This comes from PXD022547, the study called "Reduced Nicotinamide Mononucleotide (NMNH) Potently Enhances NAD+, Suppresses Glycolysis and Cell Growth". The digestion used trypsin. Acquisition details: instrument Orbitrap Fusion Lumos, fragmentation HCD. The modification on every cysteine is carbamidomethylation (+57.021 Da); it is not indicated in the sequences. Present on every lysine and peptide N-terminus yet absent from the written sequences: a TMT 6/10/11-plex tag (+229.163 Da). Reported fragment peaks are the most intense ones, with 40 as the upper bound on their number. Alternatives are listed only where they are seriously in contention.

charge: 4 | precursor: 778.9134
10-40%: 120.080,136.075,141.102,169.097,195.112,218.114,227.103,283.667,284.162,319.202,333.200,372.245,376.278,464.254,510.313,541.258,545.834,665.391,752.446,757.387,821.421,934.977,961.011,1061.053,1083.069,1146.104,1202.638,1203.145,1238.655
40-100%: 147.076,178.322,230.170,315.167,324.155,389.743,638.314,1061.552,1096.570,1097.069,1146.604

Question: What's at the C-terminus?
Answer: Glutamine, symbol Q.

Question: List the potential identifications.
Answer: AAHGVLLQALDEMRADAEAVLAPPEPAQ
Conf.: secure
Not ruled out: nothing close

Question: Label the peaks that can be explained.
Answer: {"141.102": "int(AP-CO)", "147.076": "y1", "169.097": "int(AP)", "195.112": "int(PP)", "218.114": "y2", "227.103": "int(PE)", "230.170": "intact tag", "283.667": "b4++", "315.167": "y3", "324.155": "int(PPE)", "333.200": "b5++", "372.245": "b2", "389.743": "b6++", "510.313": "b8++", "541.258": "y5", "545.834": "b9++", "638.314": "y6", "665.391": "b5", "961.011": "b16++", "1061.053": "b18++", "1061.552": "b18++ M+1", "1096.570": "b19++", "1097.069": "b19++ M+1", "1146.104": "b20++", "1146.604": "b20++ M+1", "1202.638": "b21++", "1203.145": "b21++ M+1"}

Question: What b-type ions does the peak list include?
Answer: b2, b4, b5, b6, b8, b9, b16, b18, b19, b20 and b21.

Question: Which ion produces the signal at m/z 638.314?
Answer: The peak at m/z 638.314 comes from y6, that is, the last 6 residues (PPEPAQ), charge 1+.

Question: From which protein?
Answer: Immunity-related GTPase family Q protein (IRGQ, Q8WZA9), residues 596 to 623.

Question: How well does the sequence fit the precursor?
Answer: Expected m/z 778.9129; deviation +0.6 ppm.